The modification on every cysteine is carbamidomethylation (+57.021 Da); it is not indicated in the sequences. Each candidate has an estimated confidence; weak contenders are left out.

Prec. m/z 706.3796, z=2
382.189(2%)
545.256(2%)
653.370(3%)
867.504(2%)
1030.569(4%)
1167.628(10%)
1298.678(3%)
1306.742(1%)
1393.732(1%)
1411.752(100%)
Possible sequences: {"LMHYK[hydroxyisobutyryl]HVLER": "90%"}
Modified residues: hydroxyisobutyrylation on K5; Elemental formula: C64H102N18O16S; Calculated monoisotopic mass: 1410.7442 Da; Mass error: +0.3 ppm; Cleavages seen: 5 of 9; Organism: Mus musculus
Ion assignments:
382.189	b(3)
545.256	b(4)
653.370	y(5)
867.504	y(6)
1030.569	y(7)
1167.628	y(8)
1298.678	y(9)
1411.752	parent

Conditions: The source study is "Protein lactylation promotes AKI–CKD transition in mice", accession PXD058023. Species: Mus musculus. Kidney tissue ground in liquid nitrogen and lysed in 8 M urea with deacetylase inhibitors (NAM, TSA). Proteins reduced with DTT, alkylated with iodoacetamide and digested with trypsin. Lactyl-lysine peptides enriched, analysed by LC-MS/MS on a timsTOF Pro. Recorded for this sample: material: kidney. The proteins were cleaved with trypsin. Measured on timsTOF Pro. The peak lists were processed by MaxQuant, which moves fragments of known charge to their 1+ m/z.